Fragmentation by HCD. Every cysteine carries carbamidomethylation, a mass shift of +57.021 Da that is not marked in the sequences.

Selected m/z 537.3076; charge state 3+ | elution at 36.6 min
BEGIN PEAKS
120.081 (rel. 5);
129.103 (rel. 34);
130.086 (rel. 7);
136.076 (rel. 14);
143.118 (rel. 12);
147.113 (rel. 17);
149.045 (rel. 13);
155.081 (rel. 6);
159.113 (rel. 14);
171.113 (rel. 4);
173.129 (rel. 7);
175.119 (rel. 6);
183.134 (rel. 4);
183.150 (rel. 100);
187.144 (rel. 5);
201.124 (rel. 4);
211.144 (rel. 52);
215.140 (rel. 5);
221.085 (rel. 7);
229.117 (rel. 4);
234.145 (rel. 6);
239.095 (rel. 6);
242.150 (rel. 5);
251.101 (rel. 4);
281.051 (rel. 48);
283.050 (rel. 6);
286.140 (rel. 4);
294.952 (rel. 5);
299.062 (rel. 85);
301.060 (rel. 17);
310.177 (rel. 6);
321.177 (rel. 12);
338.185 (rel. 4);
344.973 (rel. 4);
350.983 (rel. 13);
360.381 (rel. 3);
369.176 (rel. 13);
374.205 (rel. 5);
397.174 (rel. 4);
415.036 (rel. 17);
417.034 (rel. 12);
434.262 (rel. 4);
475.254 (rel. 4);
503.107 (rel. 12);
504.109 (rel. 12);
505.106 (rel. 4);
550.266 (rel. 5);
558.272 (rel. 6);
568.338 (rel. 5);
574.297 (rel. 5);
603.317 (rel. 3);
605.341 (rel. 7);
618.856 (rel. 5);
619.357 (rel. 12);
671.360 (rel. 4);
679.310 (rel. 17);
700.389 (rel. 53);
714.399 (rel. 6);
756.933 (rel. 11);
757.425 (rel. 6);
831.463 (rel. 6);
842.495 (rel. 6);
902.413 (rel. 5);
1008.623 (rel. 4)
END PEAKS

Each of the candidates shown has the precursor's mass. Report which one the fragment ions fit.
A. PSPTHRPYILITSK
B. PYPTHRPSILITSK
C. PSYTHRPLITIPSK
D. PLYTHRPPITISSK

Answer: D, PLYTHRPPITISSK.

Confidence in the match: 99%
Identified fragments:
y1 +K	147.11
y2 +S	234.15
y3 +S	321.18
y4 +I	434.26
y8	842.50
y10^2+ +HR	568.34
y11^2+ +T	618.86
y12^2+ +Y	700.39
y13^2+ +L	756.93
b2 +PL	211.14
b3 +Y	374.21
b4 +T	475.25
y1-H2O	129.10
y1-NH3	130.09
a2	183.15
imm(Y)	136.08